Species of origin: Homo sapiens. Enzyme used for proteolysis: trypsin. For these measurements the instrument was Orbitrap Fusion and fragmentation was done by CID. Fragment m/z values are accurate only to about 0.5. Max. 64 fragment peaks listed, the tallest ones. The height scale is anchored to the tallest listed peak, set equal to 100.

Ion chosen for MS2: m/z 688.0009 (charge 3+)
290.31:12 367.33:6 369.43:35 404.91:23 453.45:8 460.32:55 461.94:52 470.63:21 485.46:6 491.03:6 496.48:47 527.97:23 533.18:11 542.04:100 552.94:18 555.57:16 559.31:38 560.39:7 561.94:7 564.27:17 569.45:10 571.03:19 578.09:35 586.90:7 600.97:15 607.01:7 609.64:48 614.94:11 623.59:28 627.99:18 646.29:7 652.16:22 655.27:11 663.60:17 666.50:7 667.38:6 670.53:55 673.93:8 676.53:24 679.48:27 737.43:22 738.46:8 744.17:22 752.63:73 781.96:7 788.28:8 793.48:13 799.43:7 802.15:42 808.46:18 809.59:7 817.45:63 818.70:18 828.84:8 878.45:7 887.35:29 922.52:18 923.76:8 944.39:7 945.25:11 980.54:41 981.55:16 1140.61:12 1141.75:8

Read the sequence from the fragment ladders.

The precursor's neutral mass is 2060.981 Da, given m/z 688.0009 and charge 3+.

y series, read from the C-terminus, starting from water plus a proton (19.018):
y2 290.31: +271.29 = a gap that may be D + R (this step gives no order)
y 460.32: +170.01 = a gap that may be A + V, or G + L/I (this step gives no order)
y 559.31: +98.99 = V
y 817.45: +258.14 = tentatively E + E
y 980.54: +163.09 = Y
y 1140.61: +160.07 = C(+57.02)
How far from the last y ion to MH+? 921.38 = a gap (residues unknown)

From a start of one proton (1.007), the b ions read from the N-terminal end:
b1 367.33: +366.32 = H with the terminal +229.16
b 737.43: +370.10 = a gap (residues unknown)
b 808.46: +71.03 = A
b 922.52: +114.06 = N

Combined: (tmt)-H<gap 370.10>ANC(cam)Y<gap 258.14>V<gap 170.01><gap 271.29>. These steps give only the mass of each gap.

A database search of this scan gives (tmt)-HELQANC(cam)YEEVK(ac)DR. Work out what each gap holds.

370.10 Da is ELQ, whose residues add up to 370.185.
258.14 Da is EE, whose residues add up to 258.085.
170.01 Da is K(ac), whose residues add up to 170.106.
271.29 Da is DR, whose residues add up to 271.128.
Peptide mass: 2060.979 Da (calculated).

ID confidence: near certain, 99%
Peak labels:
* 542.04 = b7 2+
* 752.63 = b10 2+
* 817.45 = y6
* 460.32 = y3
* 461.94 = b6 2+
* 802.15 = b11 2+
* 980.54 = y7
* 559.31 = y4
* 369.43 = b4 2+
* 887.35 = b12 2+
* 623.59 = b8 2+
* 404.91 = b5 2+
* 737.43 = b4
* 571.03 = y8 2+
* 808.46 = b5
* 627.99 = y9 2+
* 922.52 = b6
* 663.60 = y10 2+
* 981.55 = y7 13C
* 290.31 = y2
* 1140.61 = y8
* 738.46 = b4 13C
* 1141.75 = y8 13C
* 809.59 = b5 13C
* 799.43 = y6-H2O
* 560.39 = y4 13C
* 944.39 = b13 2+
* 561.94 = y8-H2O 2+
* 367.33 = b1
* 491.03 = y7 2+
* 485.46 = y11 3+